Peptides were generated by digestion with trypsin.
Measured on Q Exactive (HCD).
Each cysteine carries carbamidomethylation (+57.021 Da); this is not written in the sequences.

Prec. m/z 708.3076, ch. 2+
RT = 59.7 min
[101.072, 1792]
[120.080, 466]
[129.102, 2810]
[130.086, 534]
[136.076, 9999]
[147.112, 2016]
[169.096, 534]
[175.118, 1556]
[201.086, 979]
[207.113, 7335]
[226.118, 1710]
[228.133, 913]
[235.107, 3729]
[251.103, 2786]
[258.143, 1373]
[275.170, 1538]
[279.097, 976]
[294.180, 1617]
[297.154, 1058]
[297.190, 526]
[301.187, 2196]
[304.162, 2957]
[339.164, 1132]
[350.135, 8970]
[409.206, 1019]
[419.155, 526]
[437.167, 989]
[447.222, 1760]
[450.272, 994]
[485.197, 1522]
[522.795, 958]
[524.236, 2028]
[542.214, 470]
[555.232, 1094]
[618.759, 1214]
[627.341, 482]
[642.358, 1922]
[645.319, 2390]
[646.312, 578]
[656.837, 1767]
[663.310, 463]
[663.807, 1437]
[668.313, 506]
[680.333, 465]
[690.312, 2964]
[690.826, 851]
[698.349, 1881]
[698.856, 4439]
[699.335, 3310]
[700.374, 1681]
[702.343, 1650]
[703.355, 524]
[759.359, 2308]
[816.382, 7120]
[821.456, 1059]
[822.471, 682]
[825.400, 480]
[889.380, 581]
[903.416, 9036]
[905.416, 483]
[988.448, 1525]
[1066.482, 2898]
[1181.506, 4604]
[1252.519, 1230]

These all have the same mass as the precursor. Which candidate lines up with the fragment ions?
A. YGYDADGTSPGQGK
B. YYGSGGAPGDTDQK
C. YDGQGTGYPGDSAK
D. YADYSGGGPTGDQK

Candidate D. Matched b and y ions: 1 for A, 2 for B, 2 for C and 12 for D.

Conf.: 0.99
Interpreted peaks:
| m/z | ion |
|---|---|
| 136.076 | immonium Y |
| 903.416 | y10 |
| 350.135 | b3 |
| 207.113 | a2 |
| 816.382 | y9 |
| 1181.506 | y12 |
| 235.107 | b2 |
| 1066.482 | y11 |
| 129.102 | y1-H2O |
| 251.103 | internal YS |
| 645.319 | y6 |
| 759.359 | y8 |
| 147.112 | y1 |
| 101.072 | immonium Q |
| 447.222 | y4 |
| 702.343 | y7 |
| 275.170 | y2 |
| 258.143 | y2-NH3 |
| 437.167 | internal ADYS |
| 279.097 | internal DY |
| 130.086 | y1-NH3 |